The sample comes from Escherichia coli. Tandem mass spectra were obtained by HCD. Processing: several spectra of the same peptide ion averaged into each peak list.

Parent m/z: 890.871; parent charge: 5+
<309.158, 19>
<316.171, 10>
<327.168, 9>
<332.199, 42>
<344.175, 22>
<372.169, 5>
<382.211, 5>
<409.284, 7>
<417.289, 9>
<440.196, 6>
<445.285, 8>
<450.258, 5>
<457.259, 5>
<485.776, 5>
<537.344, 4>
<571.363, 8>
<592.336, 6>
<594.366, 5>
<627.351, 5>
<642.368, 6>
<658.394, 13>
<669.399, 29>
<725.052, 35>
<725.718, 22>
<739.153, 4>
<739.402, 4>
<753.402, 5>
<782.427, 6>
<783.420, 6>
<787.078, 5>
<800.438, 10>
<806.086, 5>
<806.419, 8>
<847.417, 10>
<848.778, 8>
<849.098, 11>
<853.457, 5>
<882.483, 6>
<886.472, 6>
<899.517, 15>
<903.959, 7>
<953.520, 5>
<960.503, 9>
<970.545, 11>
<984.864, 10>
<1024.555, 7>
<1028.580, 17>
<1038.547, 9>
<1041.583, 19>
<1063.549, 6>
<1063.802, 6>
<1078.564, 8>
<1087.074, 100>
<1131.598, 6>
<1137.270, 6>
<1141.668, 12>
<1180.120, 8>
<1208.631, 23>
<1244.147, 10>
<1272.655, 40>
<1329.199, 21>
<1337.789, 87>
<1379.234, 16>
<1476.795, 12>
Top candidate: MALVNLSAVAAPAGTMPVVLGAGWPGVLLHEAVGHGLEGDFNRR (0.90)
From protein: Metalloprotease TldD (tldD, P0AGG8); Residues whose order the peaks leave open: M1-L3, V4-L6, S7-A8, P12-M16, P17-V19, G26-V27, H30-D40, F41-R44
Fragment matches: 316.171 [b3] | 327.168 [int. PAGT] | 372.169 [int. GAGW] | 409.284 [int. PVVL] | 537.344 [int. PVVLGA] | 592.336 [y4] | 642.368 [b6] | 725.052 [y20³⁺] | 782.427 [b8-H2O] | 783.420 [b8-NH3] | 787.078 [y21³⁺] | 800.438 [b8] | 806.086 [y22³⁺] | 806.419 [y22³⁺ M+1] | 847.417 [y15²⁺] | 848.778 [y24³⁺] | 849.098 [y24³⁺ M+1] | 882.483 [b9-NH3] | 886.472 [y25³⁺] | 899.517 [b9] | 903.959 [y16²⁺] | 953.520 [b10-NH3] | 960.503 [y17²⁺] | 970.545 [b10] | 984.864 [y28³⁺] | 1024.555 [b11-NH3] | 1038.547 [y19²⁺] | 1041.583 [b11] | 1078.564 [y20-NH3²⁺] | 1087.074 [y20²⁺] | 1137.270 [y33³⁺] | 1180.120 [y21²⁺] | 1208.631 [y22²⁺] | 1244.147 [y23²⁺] | 1272.655 [y24²⁺] | 1329.199 [y25²⁺] | 1476.795 [y28²⁺]